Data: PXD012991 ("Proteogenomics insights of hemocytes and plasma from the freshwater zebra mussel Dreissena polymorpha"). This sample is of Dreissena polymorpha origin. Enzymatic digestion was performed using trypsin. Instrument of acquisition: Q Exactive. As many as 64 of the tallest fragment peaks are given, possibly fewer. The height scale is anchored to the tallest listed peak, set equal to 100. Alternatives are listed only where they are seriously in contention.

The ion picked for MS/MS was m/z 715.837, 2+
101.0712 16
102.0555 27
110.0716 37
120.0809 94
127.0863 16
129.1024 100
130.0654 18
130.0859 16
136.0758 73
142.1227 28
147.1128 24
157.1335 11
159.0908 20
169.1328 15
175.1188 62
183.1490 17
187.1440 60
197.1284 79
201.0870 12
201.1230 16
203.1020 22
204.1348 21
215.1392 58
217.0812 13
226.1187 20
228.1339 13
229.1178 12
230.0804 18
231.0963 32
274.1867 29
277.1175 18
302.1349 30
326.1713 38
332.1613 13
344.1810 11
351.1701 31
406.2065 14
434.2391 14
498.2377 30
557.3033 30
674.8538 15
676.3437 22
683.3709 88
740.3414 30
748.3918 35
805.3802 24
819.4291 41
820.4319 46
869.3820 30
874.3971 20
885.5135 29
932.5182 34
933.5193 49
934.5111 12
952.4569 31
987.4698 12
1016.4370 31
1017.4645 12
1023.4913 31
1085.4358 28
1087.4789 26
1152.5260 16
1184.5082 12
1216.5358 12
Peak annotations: 147.1128 y1, 204.1348 y2, 351.1701 y3, 498.2377 y4, 740.3414 y6, 869.3820 y7, 1087.4789 y9, 1216.5358 y10, 215.1392 b2, 344.1810 b3, 805.3802 b7, 129.1024 y1-H2O, 130.0859 y1-NH3, 434.2391 y4-CH4SO, 676.3437 y6-CH4SO, 952.4569 y8-CH4SO, 1023.4913 y9-CH4SO, 1152.5260 y10-CH4SO, 197.1284 b2-H2O, 326.1713 b3-H2O, 187.1440 a2, 302.1349 int. TEA, 101.0712 immonium Q, 102.0555 immonium E, 120.0809 immonium F
Ranked matches:
1) ITEAFENQFM(+15.99)GK: very strong, 99%
Modifications: oxidation on M10
Molecular formula: C63H95N15O21S
Share of listed intensity explained: 46%
Bond coverage: 9 of 11
From protein: Alpha-galactosidase (DPMN_107322, A0A9D4K6V2)
Observed mass: 1429.659 Da
Order not fixed by the main ion series: I1-T2, A4-F5